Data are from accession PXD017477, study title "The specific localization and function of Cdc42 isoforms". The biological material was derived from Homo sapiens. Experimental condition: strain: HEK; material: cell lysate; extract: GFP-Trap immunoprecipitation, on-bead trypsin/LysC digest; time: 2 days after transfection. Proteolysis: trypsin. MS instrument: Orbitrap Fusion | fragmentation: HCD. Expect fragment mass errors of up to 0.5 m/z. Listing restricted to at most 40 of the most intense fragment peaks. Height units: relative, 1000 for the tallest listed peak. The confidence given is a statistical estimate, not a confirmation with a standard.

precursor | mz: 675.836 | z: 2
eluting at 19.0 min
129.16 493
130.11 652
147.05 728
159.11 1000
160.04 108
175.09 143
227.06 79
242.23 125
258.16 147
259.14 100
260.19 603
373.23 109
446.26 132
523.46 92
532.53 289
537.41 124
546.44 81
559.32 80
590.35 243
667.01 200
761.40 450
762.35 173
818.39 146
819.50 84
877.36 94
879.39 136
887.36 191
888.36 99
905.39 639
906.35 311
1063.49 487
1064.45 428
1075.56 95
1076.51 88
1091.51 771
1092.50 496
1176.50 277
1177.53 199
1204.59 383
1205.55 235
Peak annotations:
- 159.11: imm W
- 1091.51: b10+
- 147.05: y1+
- 130.11: y1-NH3+
- 905.39: b9+
- 260.19: y2+
- 1092.50: b10+ M+1
- 129.16: y1-H2O+
- 761.40: b7+
- 1204.59: b11+
- 906.35: b9+ M+1
- 590.35: y5+
- 1205.55: b11+ M+1
- 667.01: parent-H2O++
- 887.36: b9-H2O+
- 762.35: b7+ M+1
- 818.39: b8+
- 879.39: y8+
- 446.26: y3+
- 242.23: y2-H2O+
- 373.23: b3+
- 819.50: b8+ M+1
- 546.44: b10++
- 559.32: b5+
Plausible peptides:
  SERVSSDGSWLK	secure
Monoisotopic mass: 1349.6575 Da
Share of listed intensity explained: 75%
Backbone bonds with an ion: 8 of 11
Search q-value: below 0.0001
Organism: Homo sapiens
Measured neutral mass: 1349.657 Da
Order taken from the database: S1-R3, S6-D7